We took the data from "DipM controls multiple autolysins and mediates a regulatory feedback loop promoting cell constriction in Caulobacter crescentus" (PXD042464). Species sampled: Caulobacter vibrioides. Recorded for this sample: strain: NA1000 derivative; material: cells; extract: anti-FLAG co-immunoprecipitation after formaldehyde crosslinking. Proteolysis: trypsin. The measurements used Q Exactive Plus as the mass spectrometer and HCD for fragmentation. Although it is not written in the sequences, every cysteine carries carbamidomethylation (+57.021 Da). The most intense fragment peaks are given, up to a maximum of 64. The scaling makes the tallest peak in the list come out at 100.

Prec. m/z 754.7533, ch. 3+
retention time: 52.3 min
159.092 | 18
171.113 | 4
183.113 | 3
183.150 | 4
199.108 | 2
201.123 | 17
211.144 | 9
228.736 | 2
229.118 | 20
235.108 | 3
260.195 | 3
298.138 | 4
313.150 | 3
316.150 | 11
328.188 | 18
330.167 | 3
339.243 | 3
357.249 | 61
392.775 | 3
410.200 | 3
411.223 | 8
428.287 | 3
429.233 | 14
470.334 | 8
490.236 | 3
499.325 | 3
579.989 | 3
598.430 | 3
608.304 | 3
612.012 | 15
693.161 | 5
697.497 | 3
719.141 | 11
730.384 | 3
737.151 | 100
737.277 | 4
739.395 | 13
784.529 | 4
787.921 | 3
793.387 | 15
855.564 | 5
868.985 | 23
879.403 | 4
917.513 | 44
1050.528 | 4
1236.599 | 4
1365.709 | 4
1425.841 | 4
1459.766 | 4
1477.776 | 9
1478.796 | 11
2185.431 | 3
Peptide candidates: {"LDVTPPAGSPTGQWASVKIPLK": "confident"}
Chemical formula: C104H168N26O30 | Calculated monoisotopic mass: 2261.2420 Da | Error: -1.7 ppm | Cleavages seen: 11 of 21 | Protein match: Glucan 1,4-beta-glucosidase (CCNA_00839, A0A0H3C7X7) | Location: 758-779 | Residues whose order the peaks leave open: L1-D2, P6-W14, L21-K22
Fragment assignments:
mz,ion
260.195,y2
357.249,y3
470.334,y4
598.430,y5
697.497,y6
784.529,y7
855.564,y8
428.287,y8++
868.985,y17++
917.513,y18++
229.118,b2
328.188,b3
429.233,b4
411.223,b4-H2O
201.123,a2
171.113,internal TP-CO
183.150,internal IP-CO
199.108,internal TP
211.144,internal IP
298.138,internal DVT-H2O
313.150,internal PAGS
316.150,internal DVT
159.092,imm W